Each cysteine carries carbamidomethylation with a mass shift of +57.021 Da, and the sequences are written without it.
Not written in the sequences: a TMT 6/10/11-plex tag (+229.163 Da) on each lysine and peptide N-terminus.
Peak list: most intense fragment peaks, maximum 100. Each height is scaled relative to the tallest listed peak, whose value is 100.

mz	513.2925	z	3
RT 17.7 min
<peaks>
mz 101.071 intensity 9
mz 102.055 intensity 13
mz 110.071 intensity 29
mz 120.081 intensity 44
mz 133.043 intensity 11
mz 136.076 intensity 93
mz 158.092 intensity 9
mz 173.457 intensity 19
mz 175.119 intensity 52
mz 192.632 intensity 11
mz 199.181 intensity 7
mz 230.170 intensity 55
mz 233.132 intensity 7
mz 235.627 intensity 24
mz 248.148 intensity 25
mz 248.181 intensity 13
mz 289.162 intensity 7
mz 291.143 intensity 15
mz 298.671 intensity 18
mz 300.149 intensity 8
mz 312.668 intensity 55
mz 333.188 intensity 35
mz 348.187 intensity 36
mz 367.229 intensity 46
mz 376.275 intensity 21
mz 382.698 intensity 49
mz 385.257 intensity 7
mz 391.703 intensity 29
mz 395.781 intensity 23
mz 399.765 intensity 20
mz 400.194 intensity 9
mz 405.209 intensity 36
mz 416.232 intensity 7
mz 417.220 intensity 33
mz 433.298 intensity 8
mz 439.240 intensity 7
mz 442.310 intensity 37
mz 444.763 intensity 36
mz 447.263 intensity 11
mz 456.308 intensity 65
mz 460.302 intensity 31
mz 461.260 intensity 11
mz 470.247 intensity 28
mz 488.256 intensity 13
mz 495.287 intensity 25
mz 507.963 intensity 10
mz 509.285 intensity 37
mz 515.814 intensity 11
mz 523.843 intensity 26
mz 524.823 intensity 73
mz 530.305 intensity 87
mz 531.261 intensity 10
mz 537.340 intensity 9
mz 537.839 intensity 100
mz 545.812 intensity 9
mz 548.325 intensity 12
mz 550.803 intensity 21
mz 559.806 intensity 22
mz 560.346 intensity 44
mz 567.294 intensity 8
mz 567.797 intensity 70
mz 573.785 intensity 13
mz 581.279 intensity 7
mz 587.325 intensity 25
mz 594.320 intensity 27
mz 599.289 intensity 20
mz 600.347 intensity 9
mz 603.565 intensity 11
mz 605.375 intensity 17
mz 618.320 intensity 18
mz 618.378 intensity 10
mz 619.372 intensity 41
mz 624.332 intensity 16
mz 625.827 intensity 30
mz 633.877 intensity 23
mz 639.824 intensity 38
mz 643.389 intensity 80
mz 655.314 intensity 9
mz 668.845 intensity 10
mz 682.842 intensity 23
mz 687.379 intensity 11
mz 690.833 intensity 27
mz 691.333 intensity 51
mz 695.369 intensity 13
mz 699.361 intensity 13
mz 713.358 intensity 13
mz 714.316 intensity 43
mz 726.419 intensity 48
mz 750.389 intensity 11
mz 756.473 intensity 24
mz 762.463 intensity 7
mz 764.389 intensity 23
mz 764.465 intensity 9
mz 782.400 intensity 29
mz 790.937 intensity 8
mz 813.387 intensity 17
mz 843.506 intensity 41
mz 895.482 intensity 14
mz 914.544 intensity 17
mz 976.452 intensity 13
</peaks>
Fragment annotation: 530.305 y4 | 643.389 y5 | 312.668 b3²⁺ | 230.170 cleaved tag | 175.119 y1 | 382.698 b5-H2O²⁺ | 367.229 b1 | 843.506 y7 | 348.187 b4²⁺ | 417.220 y3 | 391.703 b5²⁺ | 782.400 b5 | 110.071 imm. H | 248.148 b2²⁺ | 495.287 b2 | 756.473 y6 | 764.389 b5-H2O | 914.544 y8 | 624.332 b3 | 895.482 b6 | 695.369 b4 | 102.055 imm. E | 158.092 y1-NH3 | 400.194 y3-NH3 | 101.071 imm. Q | 439.240 b6-H2O²⁺ | 289.162 y2
Peptide matches: {"HQEASLLLQNR": "99%"}
PTMs: only the fixed ones
Chemical formula: C63[13C]4H113N20[15N]O20
Precursor mass error: -1.2 ppm
Intensity explained: 33%
Protein match: Phospholipid-transporting ATPase IK (ATP8B3, O60423)
Position in protein: 714-724
Protein's organism: Homo sapiens
Precursor neutral mass: 1536.856 Da
Order not fixed by the main ion series: none

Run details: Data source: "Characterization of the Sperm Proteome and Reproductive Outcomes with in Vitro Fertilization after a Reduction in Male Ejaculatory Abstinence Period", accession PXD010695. Species sampled: Homo sapiens. Conditions of this sample: material: sperm from semen; clinical group: normal. Digested with trypsin. The instrument was Orbitrap Fusion, and the fragmentation method was HCD.